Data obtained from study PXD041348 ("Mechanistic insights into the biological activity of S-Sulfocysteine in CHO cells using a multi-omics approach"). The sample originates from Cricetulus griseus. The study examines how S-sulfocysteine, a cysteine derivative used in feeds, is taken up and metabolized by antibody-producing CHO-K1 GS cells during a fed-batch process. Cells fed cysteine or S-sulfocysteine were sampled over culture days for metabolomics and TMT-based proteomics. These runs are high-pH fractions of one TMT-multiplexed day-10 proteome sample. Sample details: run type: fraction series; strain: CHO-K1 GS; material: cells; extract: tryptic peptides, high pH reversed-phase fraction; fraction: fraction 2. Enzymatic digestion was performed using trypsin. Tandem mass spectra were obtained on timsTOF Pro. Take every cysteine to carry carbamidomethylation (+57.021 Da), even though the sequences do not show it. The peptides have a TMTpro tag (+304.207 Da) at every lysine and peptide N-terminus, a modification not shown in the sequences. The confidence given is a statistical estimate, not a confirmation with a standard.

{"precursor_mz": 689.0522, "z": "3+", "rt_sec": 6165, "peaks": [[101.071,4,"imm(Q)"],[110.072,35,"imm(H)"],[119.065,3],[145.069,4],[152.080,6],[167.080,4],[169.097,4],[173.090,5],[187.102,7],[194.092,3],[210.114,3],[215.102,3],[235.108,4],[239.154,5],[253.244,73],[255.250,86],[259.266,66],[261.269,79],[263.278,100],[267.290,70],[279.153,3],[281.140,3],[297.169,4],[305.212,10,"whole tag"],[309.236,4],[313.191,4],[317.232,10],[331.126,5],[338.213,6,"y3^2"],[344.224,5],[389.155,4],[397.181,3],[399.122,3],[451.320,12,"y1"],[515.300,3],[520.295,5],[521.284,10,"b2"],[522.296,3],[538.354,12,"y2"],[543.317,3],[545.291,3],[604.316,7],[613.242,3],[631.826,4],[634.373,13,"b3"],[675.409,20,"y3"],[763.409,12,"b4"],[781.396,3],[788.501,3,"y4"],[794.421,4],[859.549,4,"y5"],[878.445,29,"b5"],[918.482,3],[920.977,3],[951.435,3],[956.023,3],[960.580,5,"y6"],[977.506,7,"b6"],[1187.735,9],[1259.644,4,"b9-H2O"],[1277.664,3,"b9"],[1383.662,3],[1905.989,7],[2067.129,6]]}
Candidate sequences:
1. TDLEDVQTALHSK, confident
PTMs: only the fixed ones; Elemental formula: C77[13C]14H151N19[15N]4O30; Precursor error: -0.0 ppm; Matched intensity: 23%; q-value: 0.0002; Precursor neutral mass: 2064.135 Da; Stretches of unproven order: T1-D2